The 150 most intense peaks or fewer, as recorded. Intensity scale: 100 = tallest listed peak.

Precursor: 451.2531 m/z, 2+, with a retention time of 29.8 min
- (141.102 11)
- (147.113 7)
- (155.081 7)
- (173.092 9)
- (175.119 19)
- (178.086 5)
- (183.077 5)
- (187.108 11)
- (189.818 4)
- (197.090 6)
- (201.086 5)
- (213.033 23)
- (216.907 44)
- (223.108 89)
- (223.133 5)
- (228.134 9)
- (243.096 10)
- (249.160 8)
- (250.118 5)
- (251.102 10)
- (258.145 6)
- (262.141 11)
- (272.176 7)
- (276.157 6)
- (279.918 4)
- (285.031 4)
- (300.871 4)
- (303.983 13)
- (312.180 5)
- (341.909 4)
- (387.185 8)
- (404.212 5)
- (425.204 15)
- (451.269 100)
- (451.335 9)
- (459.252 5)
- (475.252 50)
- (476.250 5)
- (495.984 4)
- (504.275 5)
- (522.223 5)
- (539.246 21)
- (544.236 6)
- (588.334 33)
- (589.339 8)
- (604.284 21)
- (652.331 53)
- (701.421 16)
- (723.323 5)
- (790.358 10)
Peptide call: EALLAQEK (99%)
PTMs: none
Formula: C39H68N10O14
Calculated monoisotopic mass: 900.4916 Da
Precursor mass error: +0.0 ppm
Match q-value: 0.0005
Protein: Phospholipid phosphatase-related protein type 1 (plppr1, Q6IQH6)
Position in protein: 99-106
Taxon: Danio rerio
Order taken from the database: E1-A2
Labelled peaks: 147.113 y1+ +K; 276.157 y2+ +E; 404.212 y3+ +Q; 475.252 y4+ +A; 588.334 y5+ +L; 701.421 y6+ +L; 201.086 b2+ +EA; 258.145 y2-H2O+; 387.185 y3-NH3+; 183.077 b2-H2O+; 173.092 a2+; 589.339 y5+ M+1

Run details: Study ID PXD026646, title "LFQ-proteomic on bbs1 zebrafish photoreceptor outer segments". The sample derives from Danio rerio. Recorded for this sample: material: photoreceptor outer segments (retina); genotype: bbs1 knockout; time: adult, 5 months; extract: sucrose gradient enriched outer segments. Digestion enzyme: trypsin. Acquisition details: instrument Q Exactive HF, fragmentation HCD.